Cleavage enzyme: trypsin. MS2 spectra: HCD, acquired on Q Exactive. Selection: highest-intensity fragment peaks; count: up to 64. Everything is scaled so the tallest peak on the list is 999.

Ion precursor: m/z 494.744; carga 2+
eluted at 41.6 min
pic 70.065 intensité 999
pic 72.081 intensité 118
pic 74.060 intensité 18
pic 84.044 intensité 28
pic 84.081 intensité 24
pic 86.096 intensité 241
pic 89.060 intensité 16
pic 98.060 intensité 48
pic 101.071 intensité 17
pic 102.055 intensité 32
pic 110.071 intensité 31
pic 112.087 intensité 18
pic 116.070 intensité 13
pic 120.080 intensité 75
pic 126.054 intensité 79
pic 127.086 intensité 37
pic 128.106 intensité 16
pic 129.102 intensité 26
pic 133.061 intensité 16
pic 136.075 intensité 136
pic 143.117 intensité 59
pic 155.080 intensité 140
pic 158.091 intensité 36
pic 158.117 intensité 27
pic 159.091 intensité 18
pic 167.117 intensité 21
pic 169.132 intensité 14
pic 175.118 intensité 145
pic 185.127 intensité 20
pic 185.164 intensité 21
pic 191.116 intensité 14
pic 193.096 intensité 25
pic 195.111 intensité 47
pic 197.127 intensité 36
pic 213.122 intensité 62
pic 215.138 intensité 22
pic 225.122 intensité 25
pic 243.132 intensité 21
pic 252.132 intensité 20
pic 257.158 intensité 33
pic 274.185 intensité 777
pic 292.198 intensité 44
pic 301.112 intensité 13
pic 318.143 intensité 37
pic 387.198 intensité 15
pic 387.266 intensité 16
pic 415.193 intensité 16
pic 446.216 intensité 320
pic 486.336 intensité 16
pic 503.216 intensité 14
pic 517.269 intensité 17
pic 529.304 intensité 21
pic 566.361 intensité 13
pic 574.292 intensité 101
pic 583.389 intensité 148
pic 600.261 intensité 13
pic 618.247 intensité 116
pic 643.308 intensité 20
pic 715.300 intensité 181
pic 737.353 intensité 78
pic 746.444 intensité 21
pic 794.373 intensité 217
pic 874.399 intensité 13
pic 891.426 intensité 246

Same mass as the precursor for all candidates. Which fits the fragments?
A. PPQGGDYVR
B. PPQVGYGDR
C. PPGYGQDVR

(C)

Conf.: high
Annotation: P immonium at 70.065, y2 at 274.185, y8^2 at 446.216, y8 at 891.426, y7 at 794.373, b7 at 715.300, y1 at 175.118, internal PG at 155.080, Y immonium at 136.075, V immonium at 72.081, internal PGYGQD at 618.247, y5 at 574.292, y6 at 737.353, b2 at 195.111, internal PG-CO at 127.086, internal PGY at 318.143, y1-NH3 at 158.091, y2-NH3 at 257.158, Q-NH3 immonium at 84.044, a2 at 167.117, b3 at 252.132, R-NH3 immonium at 112.087, y4 at 517.269, Q immonium at 101.071, b4 at 415.193, a4 at 387.198, internal GQD at 301.112, y8-NH3 at 874.399